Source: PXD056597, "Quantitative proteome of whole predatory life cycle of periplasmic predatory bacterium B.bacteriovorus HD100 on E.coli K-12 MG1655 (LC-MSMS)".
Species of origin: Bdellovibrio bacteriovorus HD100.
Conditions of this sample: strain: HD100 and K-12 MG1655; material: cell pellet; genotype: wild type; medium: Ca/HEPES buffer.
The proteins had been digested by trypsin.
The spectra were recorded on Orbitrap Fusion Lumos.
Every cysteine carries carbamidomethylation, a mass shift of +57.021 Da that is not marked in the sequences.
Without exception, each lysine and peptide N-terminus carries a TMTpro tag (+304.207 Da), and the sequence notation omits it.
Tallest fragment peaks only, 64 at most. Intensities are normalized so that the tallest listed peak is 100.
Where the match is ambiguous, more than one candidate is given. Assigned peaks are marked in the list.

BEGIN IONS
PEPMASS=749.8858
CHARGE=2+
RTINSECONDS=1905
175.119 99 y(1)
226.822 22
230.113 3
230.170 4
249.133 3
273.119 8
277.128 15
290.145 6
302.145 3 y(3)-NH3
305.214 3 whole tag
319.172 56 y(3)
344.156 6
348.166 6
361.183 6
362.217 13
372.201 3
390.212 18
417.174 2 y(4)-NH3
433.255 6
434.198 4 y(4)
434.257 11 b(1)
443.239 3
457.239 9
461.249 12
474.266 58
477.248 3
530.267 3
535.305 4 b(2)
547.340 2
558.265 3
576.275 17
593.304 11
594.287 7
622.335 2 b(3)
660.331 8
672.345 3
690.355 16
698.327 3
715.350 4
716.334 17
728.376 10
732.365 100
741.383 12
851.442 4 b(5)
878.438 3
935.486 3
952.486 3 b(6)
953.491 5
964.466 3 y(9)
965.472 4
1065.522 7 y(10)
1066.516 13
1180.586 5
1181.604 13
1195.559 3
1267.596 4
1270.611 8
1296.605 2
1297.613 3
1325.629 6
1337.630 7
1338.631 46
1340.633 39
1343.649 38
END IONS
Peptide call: ETSTQTIDSGR
ID confidence: 0.99
Could also be: nothing close
Mods: only the fixed ones
Precursor mass error: -1.7 ppm
Explained intensity: 25%
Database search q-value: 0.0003
Species: Bdellovibrio bacteriovorus
Residues the ladder does not order: T4-Q5, S9-G10